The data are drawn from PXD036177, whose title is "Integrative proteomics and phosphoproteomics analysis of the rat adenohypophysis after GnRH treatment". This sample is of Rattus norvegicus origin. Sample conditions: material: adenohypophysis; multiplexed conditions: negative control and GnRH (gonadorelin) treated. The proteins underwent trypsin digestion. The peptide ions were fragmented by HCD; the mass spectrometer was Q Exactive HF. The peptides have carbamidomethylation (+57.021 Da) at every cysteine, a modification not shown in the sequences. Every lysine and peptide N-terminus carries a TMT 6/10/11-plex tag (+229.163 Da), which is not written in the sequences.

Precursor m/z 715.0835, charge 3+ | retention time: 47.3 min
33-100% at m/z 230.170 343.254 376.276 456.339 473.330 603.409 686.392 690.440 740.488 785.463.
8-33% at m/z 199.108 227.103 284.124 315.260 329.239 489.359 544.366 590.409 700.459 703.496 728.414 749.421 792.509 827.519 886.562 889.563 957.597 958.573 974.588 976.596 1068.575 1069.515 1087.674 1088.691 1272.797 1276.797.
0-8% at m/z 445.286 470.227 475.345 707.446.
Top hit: ILDDVPEGVSPTTTLK, 0.99
Calculated mass: 2142.2189 Da
Error: +4.5 ppm
Backbone bonds with an ion: 11 of 15
From protein: Protein RRP5 homolog (Pdcd11, D3ZNI3)
Location: 1074-1089
Organism: Rattus norvegicus
Precursor neutral mass: 2142.229 Da
Peaks accounted for: {"230.17": "whole tag", "343.25": "b1", "456.34": "b2", "376.28": "y1", "785.46": "b5", "686.39": "b4", "889.56": "y6", "315.26": "a1", "590.41": "y3", "284.12": "internal PEG", "489.36": "y2", "958.57": "y7-H2O", "1068.58": "b8", "976.60": "y7", "792.51": "y5", "470.23": "internal PEGVS", "445.29": "y6(2+)"}